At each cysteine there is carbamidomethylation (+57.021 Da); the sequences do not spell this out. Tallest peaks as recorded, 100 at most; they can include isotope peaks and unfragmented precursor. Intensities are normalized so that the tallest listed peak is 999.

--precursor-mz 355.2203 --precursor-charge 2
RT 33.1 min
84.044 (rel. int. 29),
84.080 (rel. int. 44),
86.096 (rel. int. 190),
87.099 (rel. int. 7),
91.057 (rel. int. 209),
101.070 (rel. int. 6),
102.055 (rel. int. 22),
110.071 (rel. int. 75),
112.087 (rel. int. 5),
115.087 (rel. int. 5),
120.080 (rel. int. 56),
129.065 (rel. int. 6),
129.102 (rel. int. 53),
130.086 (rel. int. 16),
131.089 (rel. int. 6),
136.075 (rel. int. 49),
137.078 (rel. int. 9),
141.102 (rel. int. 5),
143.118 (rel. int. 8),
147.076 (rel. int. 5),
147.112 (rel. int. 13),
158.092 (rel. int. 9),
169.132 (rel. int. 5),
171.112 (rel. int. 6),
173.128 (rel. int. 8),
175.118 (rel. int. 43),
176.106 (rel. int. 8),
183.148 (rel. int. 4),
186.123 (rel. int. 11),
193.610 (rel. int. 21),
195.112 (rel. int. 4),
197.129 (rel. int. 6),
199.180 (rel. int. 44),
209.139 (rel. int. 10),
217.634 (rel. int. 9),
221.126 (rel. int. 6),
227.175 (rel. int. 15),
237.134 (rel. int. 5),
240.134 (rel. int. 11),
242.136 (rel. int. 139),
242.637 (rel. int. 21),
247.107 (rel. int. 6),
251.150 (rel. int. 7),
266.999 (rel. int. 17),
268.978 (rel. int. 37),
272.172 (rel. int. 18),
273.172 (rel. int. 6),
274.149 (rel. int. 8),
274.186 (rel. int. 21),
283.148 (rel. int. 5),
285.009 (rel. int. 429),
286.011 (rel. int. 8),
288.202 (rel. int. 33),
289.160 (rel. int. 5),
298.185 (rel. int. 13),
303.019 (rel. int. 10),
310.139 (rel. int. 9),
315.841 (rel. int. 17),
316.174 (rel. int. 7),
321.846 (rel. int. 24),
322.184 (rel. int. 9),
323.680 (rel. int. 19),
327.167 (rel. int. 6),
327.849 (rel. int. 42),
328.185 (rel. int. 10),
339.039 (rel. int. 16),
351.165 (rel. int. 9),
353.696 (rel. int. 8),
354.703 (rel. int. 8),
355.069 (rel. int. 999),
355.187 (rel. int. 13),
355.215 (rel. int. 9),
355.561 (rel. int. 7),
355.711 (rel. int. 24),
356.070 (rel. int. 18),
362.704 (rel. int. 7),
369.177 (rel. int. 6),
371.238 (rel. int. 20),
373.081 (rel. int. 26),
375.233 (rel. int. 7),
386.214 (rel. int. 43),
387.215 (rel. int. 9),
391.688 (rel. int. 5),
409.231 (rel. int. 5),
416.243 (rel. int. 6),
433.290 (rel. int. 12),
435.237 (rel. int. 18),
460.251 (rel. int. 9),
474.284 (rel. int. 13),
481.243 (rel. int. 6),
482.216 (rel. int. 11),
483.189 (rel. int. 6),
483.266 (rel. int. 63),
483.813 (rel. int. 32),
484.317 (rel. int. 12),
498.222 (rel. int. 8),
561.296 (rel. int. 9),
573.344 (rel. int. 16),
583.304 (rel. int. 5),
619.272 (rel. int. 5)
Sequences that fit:
1) LLPPGGR | favoured
Measured neutral mass: 708.426 Da
Marked peaks:
- L/I immonium, 86.096
- L/I immonium+i, 87.099
- R-17 immonium, 112.087
- y1-17, 158.092
- y1, 175.118
- y4^2, 193.610
- a2, 199.180
- b2, 227.175
- y5^2, 242.136
- y5^2+i, 242.637
- y3, 289.160
- y4, 386.214
- y4+i, 387.215
- y5, 483.266

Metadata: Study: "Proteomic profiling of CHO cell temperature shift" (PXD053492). Taxon: Cricetulus griseus. Recorded for this sample: strain: CHO-K1 (monoclonal antibody producing); material: cells; medium: SFM-II; treatment: temperature shift to 31 °C. Protein cleavage by trypsin. Acquisition details: instrument Orbitrap Eclipse, fragmentation HCD.